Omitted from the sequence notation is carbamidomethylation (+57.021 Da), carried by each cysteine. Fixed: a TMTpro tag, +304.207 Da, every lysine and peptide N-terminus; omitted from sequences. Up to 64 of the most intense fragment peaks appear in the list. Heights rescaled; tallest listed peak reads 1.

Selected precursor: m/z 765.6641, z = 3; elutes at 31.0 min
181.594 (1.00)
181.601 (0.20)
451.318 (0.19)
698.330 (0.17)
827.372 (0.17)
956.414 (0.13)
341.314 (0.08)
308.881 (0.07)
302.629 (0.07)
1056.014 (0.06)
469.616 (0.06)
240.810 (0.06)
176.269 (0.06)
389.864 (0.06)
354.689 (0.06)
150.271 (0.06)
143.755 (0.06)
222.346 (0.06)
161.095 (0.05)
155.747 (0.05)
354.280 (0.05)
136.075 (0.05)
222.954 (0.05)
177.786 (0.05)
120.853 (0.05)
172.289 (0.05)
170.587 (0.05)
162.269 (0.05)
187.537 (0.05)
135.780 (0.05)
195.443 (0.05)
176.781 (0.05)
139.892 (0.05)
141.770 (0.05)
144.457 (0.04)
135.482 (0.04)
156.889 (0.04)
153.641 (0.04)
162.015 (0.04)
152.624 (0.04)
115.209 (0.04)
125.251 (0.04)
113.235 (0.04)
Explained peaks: y1 +K 451.318, b3 +DYD 698.330, b4 +E 827.372, b5 +E 956.414, imm. Y 136.075
Peptide: DYDEEEQGYDS[+79.9663]EK (uncertain, 50%); DYDEEEQGY[+79.9663]DSEK (outside chance, 35%)
These differ only in where the modification sits.
Organism: Mus musculus
Observed mass: 2293.970 Da

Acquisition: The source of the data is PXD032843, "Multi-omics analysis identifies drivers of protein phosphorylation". Species sampled: Mus musculus. The sample: strain: Collaborative Cross strains (mixed in multiplex); material: heart; treatment: fasted 6 hours; extract: Fe-NTA phosphopeptide enrichment; multiplexed samples: male and female mice of 58 Collaborative Cross strains plus pooled reference. Proteolysis was carried out with trypsin. How were the ions fragmented? By HCD.